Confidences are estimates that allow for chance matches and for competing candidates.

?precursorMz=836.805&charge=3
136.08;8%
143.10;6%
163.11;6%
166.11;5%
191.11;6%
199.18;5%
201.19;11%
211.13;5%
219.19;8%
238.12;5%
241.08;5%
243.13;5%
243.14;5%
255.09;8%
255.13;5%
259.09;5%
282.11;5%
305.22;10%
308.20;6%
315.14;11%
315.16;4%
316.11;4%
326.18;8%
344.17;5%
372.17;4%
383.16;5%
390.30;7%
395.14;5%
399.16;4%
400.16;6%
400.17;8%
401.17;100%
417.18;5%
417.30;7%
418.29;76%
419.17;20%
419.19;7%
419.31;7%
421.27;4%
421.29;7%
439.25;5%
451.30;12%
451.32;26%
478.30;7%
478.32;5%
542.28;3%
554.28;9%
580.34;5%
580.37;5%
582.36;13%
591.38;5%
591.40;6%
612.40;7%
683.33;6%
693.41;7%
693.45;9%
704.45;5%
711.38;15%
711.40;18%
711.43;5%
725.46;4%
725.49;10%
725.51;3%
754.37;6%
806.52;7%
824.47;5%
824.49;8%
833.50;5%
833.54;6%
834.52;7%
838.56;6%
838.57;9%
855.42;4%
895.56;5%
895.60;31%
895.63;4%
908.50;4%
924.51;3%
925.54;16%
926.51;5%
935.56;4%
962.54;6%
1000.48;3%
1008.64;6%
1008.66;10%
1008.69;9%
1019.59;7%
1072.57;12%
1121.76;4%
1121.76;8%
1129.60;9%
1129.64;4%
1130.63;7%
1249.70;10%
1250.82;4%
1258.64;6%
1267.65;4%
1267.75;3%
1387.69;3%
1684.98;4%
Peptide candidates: {"(itraq8)-IPPIIGLLEEGFTIEMK(itraq8)": 0.99}
Calculated monoisotopic mass: 2507.4534 Da | Observed mass: 2507.393 Da | Order not fixed by the main ion series: none
Peak annotations:
y1 451.32
y2 582.36
y3 711.40
y4 824.49
y5 925.54
y6 1072.57
y7 1129.64
y8 1258.64
y9 1387.69
b1 418.29
b3 612.40
b4 725.49
b5 838.57
b6 895.60
b7 1008.69
b8 1121.76
b9 1250.82
b13 1684.98
y3-H2O 693.41
y5-NH3 908.50
a1 390.30
internal-PPI 308.20
internal-EEG 316.11
internal-PPIIGL 591.38
intact tag 305.22

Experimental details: The sample was prepared from Arachis hypogaea. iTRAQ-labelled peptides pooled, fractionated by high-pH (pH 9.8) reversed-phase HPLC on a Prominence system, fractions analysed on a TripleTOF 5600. Conditions of this sample: run type: fraction series; material: shell; extract: high-pH reversed-phase peptide fraction; itraq channels: mixed treatment conditions. Enzymatic digestion was performed using trypsin. The mass spectrometer was TripleTOF 5600.